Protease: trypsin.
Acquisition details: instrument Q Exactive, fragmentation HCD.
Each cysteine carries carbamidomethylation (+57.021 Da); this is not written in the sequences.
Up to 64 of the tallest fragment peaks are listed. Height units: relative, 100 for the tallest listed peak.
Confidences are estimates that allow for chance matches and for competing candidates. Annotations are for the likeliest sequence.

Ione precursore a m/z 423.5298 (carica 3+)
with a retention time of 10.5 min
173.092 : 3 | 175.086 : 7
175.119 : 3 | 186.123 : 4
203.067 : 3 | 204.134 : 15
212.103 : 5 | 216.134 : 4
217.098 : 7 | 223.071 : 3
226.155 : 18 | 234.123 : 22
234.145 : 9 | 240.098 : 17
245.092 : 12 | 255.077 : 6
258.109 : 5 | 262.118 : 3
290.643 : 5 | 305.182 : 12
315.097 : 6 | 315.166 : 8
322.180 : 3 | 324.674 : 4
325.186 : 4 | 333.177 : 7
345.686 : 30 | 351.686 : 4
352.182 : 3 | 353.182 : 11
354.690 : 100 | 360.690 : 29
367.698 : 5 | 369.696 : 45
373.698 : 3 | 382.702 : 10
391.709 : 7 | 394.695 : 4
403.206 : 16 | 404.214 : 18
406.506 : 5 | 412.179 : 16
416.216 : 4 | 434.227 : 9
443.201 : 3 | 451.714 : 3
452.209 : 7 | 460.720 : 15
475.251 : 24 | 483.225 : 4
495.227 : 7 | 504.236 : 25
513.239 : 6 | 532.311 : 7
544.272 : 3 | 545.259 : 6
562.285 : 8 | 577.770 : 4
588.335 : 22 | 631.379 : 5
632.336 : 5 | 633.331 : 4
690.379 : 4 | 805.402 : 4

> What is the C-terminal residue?
It is lysine (K).

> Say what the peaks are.
234.145,y2 +SK
305.182,y3 +A
434.227,y4 +E
562.285,y5 +Q
690.379,y6 +K
805.402,y7 +D
403.206,y7^2+
460.720,y8^2+ +D
504.236,y9^2+ +S
577.770,y10^2+ +F
262.118,b2 +NF
216.134,y2-18
416.216,y4-18
544.272,y5-18
545.259,y5-17
394.695,y7-17^2+
451.714,y8-18^2+
452.209,y8-17^2+
495.227,y9-18^2+
245.092,b2-17
234.123,a2

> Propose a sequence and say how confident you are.
NFSDDKQEASK - confident

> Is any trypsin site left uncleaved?
The sequence shows 1: after K6.

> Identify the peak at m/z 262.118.
It is b2 at m/z 262.118: the first 2 residues (NF), charge 1+.

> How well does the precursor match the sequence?
We calculate m/z 423.5300, so the error is -0.4 ppm.

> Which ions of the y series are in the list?
y2, y3, y4, y5, y6, y7, y8, y9 and y10.